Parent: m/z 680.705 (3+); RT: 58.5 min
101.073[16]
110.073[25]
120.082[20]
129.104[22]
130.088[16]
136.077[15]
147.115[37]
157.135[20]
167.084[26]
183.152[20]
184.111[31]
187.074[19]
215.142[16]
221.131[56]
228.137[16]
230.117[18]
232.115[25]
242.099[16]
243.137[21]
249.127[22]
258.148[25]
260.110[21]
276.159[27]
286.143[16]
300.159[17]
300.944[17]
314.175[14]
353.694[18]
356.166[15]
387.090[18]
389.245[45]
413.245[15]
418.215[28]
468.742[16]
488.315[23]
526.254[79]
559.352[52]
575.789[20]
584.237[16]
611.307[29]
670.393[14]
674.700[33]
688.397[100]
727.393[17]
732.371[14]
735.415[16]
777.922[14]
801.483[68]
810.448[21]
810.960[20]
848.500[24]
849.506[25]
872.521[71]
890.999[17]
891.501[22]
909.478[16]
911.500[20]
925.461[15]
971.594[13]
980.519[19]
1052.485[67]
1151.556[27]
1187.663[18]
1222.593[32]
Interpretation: QMLLTHETDVAIEAVLEK (99%)
Mods: none; Calculated monoisotopic mass: 2039.0609 Da; Matched intensity: 70%; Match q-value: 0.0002; Protein: isochorismate synthase (RAK27_10685, A0AAW9JWX6); Position in protein: 222-239; Protein's organism: Carnobacterium maltaromaticum; Stretches of unproven order: Q1-M2, H6-E7, T8-D9
Fragment matches:
101.073[16] [a1]
110.073[25] [imm(H)]
120.082[20] [unassigned]
129.104[22] [y1-H2O]
130.088[16] [y1-NH3]
136.077[15] [unassigned]
147.115[37] [y1]
157.135[20] [unassigned]
167.084[26] [unassigned]
183.152[20] [unassigned]
184.111[31] [unassigned]
187.074[19] [unassigned]
215.142[16] [int. LT]
221.131[56] [unassigned]
228.137[16] [unassigned]
230.117[18] [unassigned]
232.115[25] [a2]
242.099[16] [b2-H2O]
243.137[21] [int. IE]
249.127[22] [unassigned]
258.148[25] [y2-H2O]
260.110[21] [b2]
276.159[27] [y2]
286.143[16] [int. DVA]
300.159[17] [int. EAV]
300.944[17] [unassigned]
314.175[14] [int. AIE]
353.694[18] [b6-H2O++]
356.166[15] [b3-NH3]
387.090[18] [unassigned]
389.245[45] [y3]
413.245[15] [int. VAIE]
418.215[28] [b7-H2O++]
468.742[16] [b8-H2O++]
488.315[23] [y4]
526.254[79] [b9-H2O++]
559.352[52] [y5]
575.789[20] [b10-H2O++]
584.237[16] [unassigned]
611.307[29] [b11-H2O++]
670.393[14] [unassigned]
674.700[33] [precursor-H2O+++]
688.397[100] [y6]
727.393[17] [y13++]
732.371[14] [b13-H2O++]
735.415[16] [unassigned]
777.922[14] [y14++]
801.483[68] [y7]
810.448[21] [unassigned]
810.960[20] [unassigned]
848.500[24] [unassigned]
849.506[25] [unassigned]
872.521[71] [y8]
890.999[17] [y16++]
891.501[22] [y16++ M+1]
909.478[16] [unassigned]
911.500[20] [unassigned]
925.461[15] [unassigned]
971.594[13] [y9]
980.519[19] [unassigned]
1052.485[67] [b9-NH3]
1151.556[27] [b10-NH3]
1187.663[18] [y11]
1222.593[32] [b11-NH3]

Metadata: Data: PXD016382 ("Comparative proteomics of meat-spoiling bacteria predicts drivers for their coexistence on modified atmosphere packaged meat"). Sample details: material: bacterial cells; medium: meat simulation medium; time: exponential growth phase. Digest: trypsin. Mass spectrometer: Q Exactive HF-X. Fragmentation method: HCD.